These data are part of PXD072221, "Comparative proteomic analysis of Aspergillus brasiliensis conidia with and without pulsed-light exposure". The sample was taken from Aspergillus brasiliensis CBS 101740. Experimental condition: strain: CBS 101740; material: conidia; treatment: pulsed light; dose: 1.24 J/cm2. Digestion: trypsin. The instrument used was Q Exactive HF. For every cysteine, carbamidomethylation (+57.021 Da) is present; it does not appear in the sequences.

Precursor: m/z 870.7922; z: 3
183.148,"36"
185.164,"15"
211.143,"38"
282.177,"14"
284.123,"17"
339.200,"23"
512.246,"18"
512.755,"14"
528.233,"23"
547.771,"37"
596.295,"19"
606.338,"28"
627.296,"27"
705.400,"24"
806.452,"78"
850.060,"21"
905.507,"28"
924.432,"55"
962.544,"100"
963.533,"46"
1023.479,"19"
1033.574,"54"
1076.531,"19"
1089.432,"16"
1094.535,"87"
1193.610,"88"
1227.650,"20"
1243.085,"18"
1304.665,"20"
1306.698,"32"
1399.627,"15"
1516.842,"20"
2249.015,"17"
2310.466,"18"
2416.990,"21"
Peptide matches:
1. VPSDLDPAEVAPLLCAGVTVFNGIR 0.90
Bond coverage: 11 of 24 | Species: Aspergillus brasiliensis
Fragment matches: 606.338 (y5), 705.400 (y6), 806.452 (y7), 905.507 (y8), 962.544 (y9), 1033.574 (y10), 1193.610 (y11), 1306.698 (y12), 1516.842 (y14), 627.296 (b6), 924.432 (b9), 1094.535 (b11), 1304.665 (b13), 1076.531 (b11-18), 183.148 (int PL-28), 211.143 (int PL), 284.123 (int DPA), 528.233 (int PSDLD)